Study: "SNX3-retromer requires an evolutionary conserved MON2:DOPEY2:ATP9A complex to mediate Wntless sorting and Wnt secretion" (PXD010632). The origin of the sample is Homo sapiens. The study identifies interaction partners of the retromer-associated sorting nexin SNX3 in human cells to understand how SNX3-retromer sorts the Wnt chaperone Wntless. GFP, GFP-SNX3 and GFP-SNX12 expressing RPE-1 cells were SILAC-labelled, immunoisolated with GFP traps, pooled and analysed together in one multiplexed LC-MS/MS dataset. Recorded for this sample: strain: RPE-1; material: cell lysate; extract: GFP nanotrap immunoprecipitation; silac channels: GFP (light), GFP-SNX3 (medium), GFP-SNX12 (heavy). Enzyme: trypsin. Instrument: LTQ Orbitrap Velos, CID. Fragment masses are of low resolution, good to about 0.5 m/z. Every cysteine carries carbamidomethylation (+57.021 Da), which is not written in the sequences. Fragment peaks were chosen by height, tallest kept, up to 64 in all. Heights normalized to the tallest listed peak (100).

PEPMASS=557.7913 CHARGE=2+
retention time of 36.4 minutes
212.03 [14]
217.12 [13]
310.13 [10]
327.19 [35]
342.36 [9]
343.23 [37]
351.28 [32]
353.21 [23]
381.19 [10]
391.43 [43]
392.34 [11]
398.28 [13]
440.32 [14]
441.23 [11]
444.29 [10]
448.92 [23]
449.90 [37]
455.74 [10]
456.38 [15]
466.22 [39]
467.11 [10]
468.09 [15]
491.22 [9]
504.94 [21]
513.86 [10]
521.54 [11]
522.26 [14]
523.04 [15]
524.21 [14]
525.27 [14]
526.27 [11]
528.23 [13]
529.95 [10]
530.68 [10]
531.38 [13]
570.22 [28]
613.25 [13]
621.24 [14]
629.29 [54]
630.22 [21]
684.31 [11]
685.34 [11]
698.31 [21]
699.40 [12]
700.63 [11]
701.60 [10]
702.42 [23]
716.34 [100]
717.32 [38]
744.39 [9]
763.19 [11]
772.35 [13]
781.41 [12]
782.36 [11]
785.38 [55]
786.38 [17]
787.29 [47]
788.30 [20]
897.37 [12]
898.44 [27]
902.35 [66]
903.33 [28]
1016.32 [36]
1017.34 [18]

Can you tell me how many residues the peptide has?
10 amino acid residues.

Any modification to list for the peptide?
Yes; a heavy SILAC label on R10.

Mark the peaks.
217.12  b2
343.23  y3
449.90  y8^2
570.22  y5
698.31  y6
699.40  y6 isotope
772.35  b7
785.38  y7
786.38  y7 isotope
898.44  y8

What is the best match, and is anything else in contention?
SELSQNISAR(+10.01)
Certainty: 0.99

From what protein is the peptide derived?
WD repeat-containing protein 11 (WDR11, Q9BZH6), residues 667 to 676.